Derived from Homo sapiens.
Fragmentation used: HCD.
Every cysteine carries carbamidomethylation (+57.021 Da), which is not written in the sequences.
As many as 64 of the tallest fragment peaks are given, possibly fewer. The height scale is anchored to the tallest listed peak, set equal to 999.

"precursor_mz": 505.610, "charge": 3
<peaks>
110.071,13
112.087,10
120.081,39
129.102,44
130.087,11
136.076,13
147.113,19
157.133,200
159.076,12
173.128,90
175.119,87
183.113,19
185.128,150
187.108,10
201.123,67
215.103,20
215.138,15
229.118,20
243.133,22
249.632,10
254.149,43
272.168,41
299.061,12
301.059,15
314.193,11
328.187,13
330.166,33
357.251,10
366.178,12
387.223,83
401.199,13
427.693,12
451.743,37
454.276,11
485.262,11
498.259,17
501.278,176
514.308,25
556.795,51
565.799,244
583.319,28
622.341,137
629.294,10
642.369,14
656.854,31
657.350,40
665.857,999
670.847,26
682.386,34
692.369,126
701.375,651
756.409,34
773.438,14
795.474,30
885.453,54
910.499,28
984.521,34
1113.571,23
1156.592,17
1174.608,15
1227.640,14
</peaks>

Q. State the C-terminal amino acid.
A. Valine (V)

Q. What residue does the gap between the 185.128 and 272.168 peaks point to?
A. The peaks are 87.040 apart, matching serine (S) with residue mass 87.032.

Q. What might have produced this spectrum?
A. IASLEVENQSLRGV, 99%

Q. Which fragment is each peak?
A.
- y12++, 665.857
- y13++, 701.375
- y10++, 565.799
- a2+, 157.133
- y9++, 501.278
- b2+, 185.128
- y11++, 622.341
- y13-H2O++, 692.369
- internal-SL-CO, 173.128
- y7++, 387.223
- internal-SL, 201.123
- y8-NH3+, 885.453
- y10-H2O++, 556.795
- b3-H2O+, 254.149
- b3+, 272.168
- y12-NH3++, 657.350
- y8++, 451.743
- y9-NH3+, 984.521
- y7-NH3+, 756.409
- y12-H2O++, 656.854
- y5-NH3+, 514.308
- y10-NH3+, 1113.571
- internal-EV, 229.118
- internal-SL-H2O, 183.113
- y6-NH3+, 642.369
- y7+, 773.438
- internal-AS, 159.076
- Imm-R-NH3, 112.087

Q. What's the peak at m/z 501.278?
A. The peak at m/z 501.278 is y9++: the last 9 residues (VENQSLRGV), charge 2+.

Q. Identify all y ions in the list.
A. y7, y8, y9, y10, y11, y12 and y13.

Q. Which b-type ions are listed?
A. b2 and b3.